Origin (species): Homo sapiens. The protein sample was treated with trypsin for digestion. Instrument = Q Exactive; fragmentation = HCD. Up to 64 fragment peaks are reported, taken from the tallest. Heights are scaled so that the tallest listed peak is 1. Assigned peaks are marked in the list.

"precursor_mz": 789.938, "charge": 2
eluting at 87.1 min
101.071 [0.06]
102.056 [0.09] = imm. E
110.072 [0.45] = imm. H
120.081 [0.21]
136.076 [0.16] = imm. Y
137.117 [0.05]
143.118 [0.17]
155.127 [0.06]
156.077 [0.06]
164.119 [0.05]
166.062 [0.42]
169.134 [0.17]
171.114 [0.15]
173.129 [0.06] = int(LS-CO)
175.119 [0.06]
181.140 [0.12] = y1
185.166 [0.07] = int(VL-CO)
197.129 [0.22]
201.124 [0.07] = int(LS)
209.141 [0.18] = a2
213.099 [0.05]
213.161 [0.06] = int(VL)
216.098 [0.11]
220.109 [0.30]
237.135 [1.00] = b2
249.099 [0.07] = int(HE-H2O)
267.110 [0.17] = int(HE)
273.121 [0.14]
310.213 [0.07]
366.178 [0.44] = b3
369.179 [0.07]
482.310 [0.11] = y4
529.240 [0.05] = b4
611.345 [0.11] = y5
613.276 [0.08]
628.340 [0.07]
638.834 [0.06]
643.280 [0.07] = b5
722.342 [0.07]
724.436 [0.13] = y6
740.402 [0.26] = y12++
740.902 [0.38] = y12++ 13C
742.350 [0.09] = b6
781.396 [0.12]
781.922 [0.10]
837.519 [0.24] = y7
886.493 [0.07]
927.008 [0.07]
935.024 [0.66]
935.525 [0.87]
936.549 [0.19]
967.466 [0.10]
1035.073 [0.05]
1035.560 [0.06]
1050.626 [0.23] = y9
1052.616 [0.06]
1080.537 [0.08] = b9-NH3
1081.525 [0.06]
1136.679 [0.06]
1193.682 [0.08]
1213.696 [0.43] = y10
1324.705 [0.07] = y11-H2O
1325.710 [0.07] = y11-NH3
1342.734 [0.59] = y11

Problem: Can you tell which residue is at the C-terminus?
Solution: Arginine, i.e. R.

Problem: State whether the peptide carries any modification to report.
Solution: Yes (a heavy SILAC label on R13).

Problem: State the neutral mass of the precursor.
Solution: 1577.861 Da, found by subtracting 1.00728 from the m/z and multiplying the difference by 2.

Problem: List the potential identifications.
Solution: VHEYNVLLETLSR(+6) (prob. 99%)

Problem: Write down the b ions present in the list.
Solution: b2, b3, b4, b5 and b6.

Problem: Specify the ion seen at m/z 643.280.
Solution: The identity of the m/z 643.280 peak is b5: the first 5 residues (VHEYN), charge 1+.

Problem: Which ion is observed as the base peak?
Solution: m/z 237.135: b2, the first 2 residues (VH), charge 1+.